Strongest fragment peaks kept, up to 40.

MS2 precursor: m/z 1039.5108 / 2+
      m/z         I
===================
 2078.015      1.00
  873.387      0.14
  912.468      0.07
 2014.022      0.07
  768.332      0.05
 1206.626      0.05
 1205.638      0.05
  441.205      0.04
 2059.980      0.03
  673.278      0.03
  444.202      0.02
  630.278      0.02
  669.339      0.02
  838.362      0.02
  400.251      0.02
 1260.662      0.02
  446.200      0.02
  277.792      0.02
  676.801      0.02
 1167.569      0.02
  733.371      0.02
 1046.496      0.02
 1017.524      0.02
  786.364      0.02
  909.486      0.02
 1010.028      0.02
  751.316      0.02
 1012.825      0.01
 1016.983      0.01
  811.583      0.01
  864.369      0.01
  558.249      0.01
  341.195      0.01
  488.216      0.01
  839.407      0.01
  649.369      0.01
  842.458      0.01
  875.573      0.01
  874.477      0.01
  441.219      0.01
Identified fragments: y3 at 441.219 | y7 at 912.468 | y10 at 1205.638 | b5 at 444.202 | b6 at 558.249 | b7 at 673.278 | b8 at 786.364 | b9 at 873.387 | prec at 2078.015
Rank 1: SPTTGNDLSPPVPFNLM(+15.99)FK (0.90)
PTMs: oxidation on M17
Chemical formula: C94H144N22O29S
Theoretical neutral mass: 2077.0190 Da
Error: -5.8 ppm
Intensity explained: 68%
Cleavages seen: 7 of 18
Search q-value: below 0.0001
Neutral mass: 2077.007 Da

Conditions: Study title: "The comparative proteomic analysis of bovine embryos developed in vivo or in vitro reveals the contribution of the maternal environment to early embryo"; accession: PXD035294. The sample was sourced from Bos taurus. The study compares the proteome of bovine embryos developed in vivo (recovered from superovulated, inseminated donors) with embryos produced in vitro, to assess the maternal contribution to early development. Pools of 4 grade-1 embryos at five stages (4-6 cell, 8-12 cell, morula, compact morula, blastocyst) were analysed by label-free quantitative nanoLC-MS/MS, with 3-4 pools per origin and stage. The enzyme used for digestion was trypsin. Spectra from timsTOF.